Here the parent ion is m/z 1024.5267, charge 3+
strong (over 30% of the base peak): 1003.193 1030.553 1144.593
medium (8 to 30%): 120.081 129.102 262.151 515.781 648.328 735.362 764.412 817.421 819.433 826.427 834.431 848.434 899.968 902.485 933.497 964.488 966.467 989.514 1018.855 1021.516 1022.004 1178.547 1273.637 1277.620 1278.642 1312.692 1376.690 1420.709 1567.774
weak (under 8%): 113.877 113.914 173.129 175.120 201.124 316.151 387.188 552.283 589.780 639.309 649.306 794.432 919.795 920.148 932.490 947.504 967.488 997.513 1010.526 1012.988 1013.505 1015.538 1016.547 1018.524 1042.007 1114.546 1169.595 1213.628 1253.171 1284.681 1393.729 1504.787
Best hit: SLDAYLRM[+15.9949]PDVVKFFENPVVSSAVESR [0.99]
Precursor mass error: +4.8 ppm | Explained intensity: 74% | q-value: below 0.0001 | Protein match: Tetratricopeptide repeat protein (Amuc_0543, B2UP11) | Protein positions: 241-267 | Neutral mass: 3070.558 Da | Residues the ladder does not order: S1-L2, Y5-R7, P9-D10, S22-E25
Labelled peaks: 175.120 -> y1 +R | 262.151 -> y2 +S | 648.328 -> y6 | 735.362 -> y7 +S | 834.431 -> y8 +V | 933.497 -> y9 +V | 1030.553 -> y10 +P | 515.781 -> y10^2 | 1144.593 -> y11 +N | 1273.637 -> y12 +E | 1420.709 -> y13 +F | 1567.774 -> y14 +F | 848.434 -> y15^2 +K | 947.504 -> y17^2 +VV | 201.124 -> b2 +SL | 316.151 -> b3 +D | 387.188 -> b4 +A | 819.433 -> b7 +YLR | 966.467 -> b8 +M[+15.9949] | 1178.547 -> b10 +PD | 589.780 -> b10^2 | 1277.620 -> b11 +V | 639.309 -> b11^2 | 1376.690 -> b12 +V | 1504.787 -> b13 +K | 826.427 -> b14^2 +F | 899.968 -> b15^2 +F | 964.488 -> b16^2 +E | 1021.516 -> b17^2 +N | 1114.546 -> b10-CH4SO | 1213.628 -> b11-CH4SO | 1312.692 -> b12-CH4SO | 1012.988 -> b17-NH3^2 | 173.129 -> a2 | 1003.193 -> parent-CH4SO^3 | 1018.524 -> parent-H2O^3 | 1018.855 -> parent-NH3^3 | 552.283 -> internal-KFFE | 120.081 -> immonium F

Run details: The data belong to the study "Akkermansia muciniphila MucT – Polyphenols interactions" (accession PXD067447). Taxonomy: Akkermansia muciniphila ATCC BAA-835. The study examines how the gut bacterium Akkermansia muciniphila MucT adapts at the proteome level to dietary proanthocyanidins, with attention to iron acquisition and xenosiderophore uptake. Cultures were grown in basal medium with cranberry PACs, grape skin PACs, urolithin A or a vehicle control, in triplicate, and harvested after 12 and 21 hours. Sample details: strain: MucT (ATCC BAA-835); material: cells; medium: basal medium; treatment: vehicle control; time: 12 h. Enzymatic digestion was performed using trypsin. Fragmentation was carried out by HCD, with Orbitrap Exploris 480 as the instrument.